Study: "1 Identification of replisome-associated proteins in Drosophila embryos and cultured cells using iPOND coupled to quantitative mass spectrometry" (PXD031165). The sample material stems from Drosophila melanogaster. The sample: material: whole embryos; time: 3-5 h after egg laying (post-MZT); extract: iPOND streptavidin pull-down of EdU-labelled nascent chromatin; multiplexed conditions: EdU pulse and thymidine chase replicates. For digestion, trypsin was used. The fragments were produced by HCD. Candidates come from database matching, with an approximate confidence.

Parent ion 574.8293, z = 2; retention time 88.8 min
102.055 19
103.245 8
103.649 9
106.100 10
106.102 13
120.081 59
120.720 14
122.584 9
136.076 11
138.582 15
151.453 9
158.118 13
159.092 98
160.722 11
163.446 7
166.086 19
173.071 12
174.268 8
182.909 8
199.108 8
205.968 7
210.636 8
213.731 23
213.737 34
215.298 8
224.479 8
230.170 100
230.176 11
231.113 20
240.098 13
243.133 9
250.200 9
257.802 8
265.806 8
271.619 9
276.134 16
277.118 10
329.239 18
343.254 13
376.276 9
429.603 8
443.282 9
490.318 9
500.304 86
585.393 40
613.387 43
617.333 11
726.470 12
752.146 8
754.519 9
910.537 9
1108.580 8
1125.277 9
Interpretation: (+229.16)-VNGILEQF
Estimated confidence: very high, 99%
Elemental formula: C50[13C]4H86N11[15N]O15
Theoretical neutral mass: 1147.6440 Da
Backbone bonds with an ion: 6 of 7
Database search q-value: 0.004
Source protein: rRNA biogenesis protein RRP5 (Rrp5, Q9VC94)
Position in protein: 471-478
Taxon: Drosophila melanogaster
Peaks accounted for:
| m/z | ion |
|---|---|
| 102.055 | imm. E |
| 120.081 | imm. F |
| 166.086 | y1+ |
| 230.170 | cleaved tag |
| 276.134 | y2-H2O+ |
| 277.118 | y2-NH3+ |
| 329.239 | b1+ |
| 443.282 | b2+ |
| 500.304 | b3+ |
| 585.393 | a4+ |
| 613.387 | b4+ |
| 726.470 | b5+ |